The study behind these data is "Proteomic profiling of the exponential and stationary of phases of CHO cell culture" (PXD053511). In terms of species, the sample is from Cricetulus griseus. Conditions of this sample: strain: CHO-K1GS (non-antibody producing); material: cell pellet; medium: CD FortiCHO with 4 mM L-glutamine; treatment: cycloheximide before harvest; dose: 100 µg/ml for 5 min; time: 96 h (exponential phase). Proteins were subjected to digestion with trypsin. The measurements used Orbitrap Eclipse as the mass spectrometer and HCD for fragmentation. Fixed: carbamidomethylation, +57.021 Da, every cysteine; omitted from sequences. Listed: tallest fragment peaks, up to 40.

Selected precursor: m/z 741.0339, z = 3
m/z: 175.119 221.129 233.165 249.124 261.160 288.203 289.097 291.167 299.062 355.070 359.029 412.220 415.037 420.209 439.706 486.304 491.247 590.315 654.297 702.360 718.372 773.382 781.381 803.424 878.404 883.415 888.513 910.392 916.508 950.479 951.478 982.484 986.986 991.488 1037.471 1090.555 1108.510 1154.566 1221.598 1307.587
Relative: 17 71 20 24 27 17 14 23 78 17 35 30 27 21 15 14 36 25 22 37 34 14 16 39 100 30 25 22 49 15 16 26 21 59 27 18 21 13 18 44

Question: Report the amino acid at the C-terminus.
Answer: Lysine (K)

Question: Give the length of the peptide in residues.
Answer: Residue count: 21.

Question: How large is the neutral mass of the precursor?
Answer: Neutral mass: 2220.080 Da; formula: (m/z − 1.00728) × 3.

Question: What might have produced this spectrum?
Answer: TFPTVNPSTGEVICQVAEGSK
Conf.: firm, 99%
Lower-ranked matches: none close

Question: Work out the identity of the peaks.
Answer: {"y8": 878.40, "a2": 221.13, "y9": 991.49, "y5": 491.25, "y7": 718.37, "internal PTVN": 412.22, "y6": 590.32, "b2": 249.12, "y3": 291.17, "y19++": 986.99, "y4": 420.21, "y10": 1090.56, "y15++": 781.38, "y8++": 439.71}
Another precursor seems to contribute: LFLAGYDPTPTMR (2+, m/z 741.38): y1 175.12, b2 261.16, y6 702.36, y9 1037.47, y10 1108.51, y11 1221.60